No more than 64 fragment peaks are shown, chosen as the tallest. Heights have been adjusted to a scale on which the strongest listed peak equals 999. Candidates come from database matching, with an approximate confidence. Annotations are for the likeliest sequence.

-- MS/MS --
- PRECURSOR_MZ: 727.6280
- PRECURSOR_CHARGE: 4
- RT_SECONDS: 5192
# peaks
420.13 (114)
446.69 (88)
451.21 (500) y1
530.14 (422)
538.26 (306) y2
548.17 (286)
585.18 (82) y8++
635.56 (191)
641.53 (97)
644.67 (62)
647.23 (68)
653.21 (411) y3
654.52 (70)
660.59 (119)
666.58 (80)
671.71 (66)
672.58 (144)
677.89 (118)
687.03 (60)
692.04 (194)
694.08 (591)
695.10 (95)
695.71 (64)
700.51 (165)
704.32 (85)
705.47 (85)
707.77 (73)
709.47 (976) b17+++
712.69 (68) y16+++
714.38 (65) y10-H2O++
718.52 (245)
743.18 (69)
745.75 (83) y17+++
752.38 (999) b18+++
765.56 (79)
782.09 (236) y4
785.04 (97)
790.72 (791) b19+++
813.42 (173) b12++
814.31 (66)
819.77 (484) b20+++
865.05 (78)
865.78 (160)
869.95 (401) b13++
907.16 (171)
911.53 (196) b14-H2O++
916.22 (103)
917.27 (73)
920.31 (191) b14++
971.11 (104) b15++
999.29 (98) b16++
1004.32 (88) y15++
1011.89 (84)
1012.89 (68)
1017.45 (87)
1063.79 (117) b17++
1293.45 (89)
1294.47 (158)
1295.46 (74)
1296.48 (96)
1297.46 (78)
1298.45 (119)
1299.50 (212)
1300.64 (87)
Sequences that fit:
  (tmtpro)-ITPGVEAHTHDYITTGQEDSK(tmtpro) (0.99)
Calculated mass: 2906.4907 Da
Precursor mass error: -2.7 ppm
Matched intensity: 53%
Bonds covered: 12 of 20
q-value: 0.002

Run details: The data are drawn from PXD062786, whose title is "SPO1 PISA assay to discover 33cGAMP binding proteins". The sample comes from Bacillus phage SPO1. Peptides were generated by digestion with trypsin. Measured on Orbitrap Eclipse (CID). Fragment masses are of low resolution, good to about 0.5 m/z.